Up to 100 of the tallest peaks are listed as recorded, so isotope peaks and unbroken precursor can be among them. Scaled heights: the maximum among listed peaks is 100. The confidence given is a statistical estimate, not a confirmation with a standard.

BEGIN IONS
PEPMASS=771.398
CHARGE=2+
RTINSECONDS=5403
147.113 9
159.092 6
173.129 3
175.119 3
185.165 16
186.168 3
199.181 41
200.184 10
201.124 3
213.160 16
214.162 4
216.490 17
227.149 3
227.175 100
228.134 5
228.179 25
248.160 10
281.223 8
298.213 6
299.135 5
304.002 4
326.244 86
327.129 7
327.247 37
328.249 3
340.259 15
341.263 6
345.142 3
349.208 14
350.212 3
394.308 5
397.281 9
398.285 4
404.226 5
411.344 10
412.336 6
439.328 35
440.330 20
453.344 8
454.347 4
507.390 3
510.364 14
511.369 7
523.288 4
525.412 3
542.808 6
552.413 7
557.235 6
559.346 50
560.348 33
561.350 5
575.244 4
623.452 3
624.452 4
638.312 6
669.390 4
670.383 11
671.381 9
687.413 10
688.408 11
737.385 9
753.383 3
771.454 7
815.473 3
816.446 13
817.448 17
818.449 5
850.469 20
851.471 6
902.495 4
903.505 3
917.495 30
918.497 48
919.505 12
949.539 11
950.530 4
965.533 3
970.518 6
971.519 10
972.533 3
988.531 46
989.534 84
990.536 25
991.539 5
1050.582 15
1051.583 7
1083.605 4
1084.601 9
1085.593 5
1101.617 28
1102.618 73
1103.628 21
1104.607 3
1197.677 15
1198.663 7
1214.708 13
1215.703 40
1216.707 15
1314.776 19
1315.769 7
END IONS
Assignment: ESGAFTVLVDNYVK
Posterior probability: 0.90
PTMs: none
Elemental formula: C70H108N16O23
Bond coverage: 8 of 13
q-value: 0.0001
Protein: Isoleucine--tRNA ligase, cytoplasmic (IARS1, A0AAA9TK25)
Residues: 317-330
Taxon: Bos taurus
What each peak is: y1 at 147.113, y4 at 523.288, y5 at 638.312, y6 at 737.385, y7 at 850.469, y8 at 949.539, y9 at 1050.582, b4 at 345.142, b4-H2O at 327.129, b6-H2O at 575.244, y7 M+1 at 851.471, y9 M+1 at 1051.583
Likely interfering peptide: LLVILATEQPLTTK/2 at m/z 770.47, with b2 at 227.175, y2 at 248.160, b3 at 326.244, y3 at 349.208, b4 at 439.328, b5 at 552.413, y5 at 559.346, b6 at 623.452, y7 at 816.446, y8 at 917.495, y9 at 988.531, y10 at 1101.617, y11 at 1214.708

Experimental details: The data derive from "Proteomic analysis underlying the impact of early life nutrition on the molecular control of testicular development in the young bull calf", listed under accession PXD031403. Origin (species): Bos taurus. Experimental condition: material: testes parenchyma. Enzymatic digestion was performed using trypsin. Fragmentation was carried out by HCD, with Q Exactive as the instrument.